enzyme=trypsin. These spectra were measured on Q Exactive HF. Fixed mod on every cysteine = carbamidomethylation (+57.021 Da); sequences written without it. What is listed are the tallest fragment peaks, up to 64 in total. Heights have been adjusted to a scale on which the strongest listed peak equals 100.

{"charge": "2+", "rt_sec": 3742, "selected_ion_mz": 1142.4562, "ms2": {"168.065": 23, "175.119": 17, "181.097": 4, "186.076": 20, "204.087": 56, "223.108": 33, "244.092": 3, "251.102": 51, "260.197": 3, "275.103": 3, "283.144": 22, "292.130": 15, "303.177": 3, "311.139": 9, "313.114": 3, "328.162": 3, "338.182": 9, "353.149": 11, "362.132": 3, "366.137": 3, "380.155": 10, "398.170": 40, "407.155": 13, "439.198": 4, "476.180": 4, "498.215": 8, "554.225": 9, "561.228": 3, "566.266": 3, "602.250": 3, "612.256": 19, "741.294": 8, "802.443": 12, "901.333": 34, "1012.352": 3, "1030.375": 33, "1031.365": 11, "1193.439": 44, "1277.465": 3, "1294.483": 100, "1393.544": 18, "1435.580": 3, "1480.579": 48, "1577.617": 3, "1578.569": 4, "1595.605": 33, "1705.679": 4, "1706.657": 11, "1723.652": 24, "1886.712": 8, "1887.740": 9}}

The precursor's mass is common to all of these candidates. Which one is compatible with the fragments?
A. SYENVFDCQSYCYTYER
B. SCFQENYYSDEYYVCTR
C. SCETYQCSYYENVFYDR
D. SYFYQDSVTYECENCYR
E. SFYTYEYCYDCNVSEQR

Answer: D
Matched b and y fragment ions: 3 for A, 2 for B, 1 for C, 17 for D and 5 for E.

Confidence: 0.99
Fragment matches: 1294.483 = y9, 251.102 = b2, 1480.579 = y11, 1193.439 = y8, 398.170 = b3, 901.333 = y6, 1595.605 = y12, 223.108 = a2, 1030.375 = y7, 1723.652 = y13, 283.144 = int(YF-28), 612.256 = y4, 1393.544 = y10, 175.119 = y1, 292.130 = int(YQ), 407.155 = int(YQD), 1706.657 = y13-17, 380.155 = b3-18, 311.139 = int(YF), 554.225 = int(FYQD), 338.182 = y2, 1886.712 = y14, 498.215 = y3, 741.294 = y5, 1705.679 = y13-18, 439.198 = int(FYQ), 1578.569 = y12-17, 244.092 = int(QD), 1577.617 = y12-18, 1277.465 = y9-17, 1012.352 = y7-18, 561.228 = b4